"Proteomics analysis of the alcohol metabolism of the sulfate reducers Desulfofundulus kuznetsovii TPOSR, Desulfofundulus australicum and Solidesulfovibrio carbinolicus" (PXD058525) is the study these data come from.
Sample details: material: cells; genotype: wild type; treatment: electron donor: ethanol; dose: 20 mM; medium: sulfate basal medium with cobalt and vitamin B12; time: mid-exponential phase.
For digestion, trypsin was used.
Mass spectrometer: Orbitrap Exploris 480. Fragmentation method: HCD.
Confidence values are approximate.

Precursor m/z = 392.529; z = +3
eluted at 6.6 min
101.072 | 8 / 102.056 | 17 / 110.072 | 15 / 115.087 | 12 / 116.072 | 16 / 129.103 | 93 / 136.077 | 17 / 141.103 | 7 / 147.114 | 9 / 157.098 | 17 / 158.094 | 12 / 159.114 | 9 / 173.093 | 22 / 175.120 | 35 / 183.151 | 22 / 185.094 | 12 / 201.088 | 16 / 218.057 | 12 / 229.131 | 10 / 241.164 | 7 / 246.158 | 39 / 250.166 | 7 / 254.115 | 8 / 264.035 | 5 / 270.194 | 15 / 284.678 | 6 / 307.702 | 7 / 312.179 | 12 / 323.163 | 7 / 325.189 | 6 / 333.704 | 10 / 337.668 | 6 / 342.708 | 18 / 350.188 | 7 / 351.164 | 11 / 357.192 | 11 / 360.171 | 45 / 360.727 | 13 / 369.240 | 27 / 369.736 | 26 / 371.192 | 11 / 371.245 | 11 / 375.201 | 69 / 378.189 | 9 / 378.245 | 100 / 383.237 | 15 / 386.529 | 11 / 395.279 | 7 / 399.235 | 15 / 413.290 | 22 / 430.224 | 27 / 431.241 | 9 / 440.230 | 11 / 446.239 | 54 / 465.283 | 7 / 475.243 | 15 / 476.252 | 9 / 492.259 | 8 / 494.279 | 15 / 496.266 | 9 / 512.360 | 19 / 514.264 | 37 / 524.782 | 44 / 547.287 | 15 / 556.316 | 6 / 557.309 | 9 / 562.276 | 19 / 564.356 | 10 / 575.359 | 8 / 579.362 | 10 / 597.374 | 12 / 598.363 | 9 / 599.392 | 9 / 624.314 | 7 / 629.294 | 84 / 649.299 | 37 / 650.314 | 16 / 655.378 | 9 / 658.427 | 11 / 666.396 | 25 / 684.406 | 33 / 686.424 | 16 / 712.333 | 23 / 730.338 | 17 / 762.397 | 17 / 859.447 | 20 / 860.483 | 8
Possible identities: {"RIEDDTAEAR": "99%"}
Mods: none; Matched intensity: 29%; Cleavages seen: 8 of 9; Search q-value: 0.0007; Observed mass: 1174.565 Da; Order not shown by the fragments: R1-I2
Fragment matches: 102.056 imm. E; 158.094 y1-17; 175.120 y1; 229.131 y2-17; 246.158 y2; 270.194 b2; 357.192 y3-18; 371.245 a3; 375.201 y3; 386.529 precursor-18^3+; 399.235 b3; 446.239 y4; 514.264 b4; 547.287 y5; 629.294 b5; 712.333 b6-18; 730.338 b6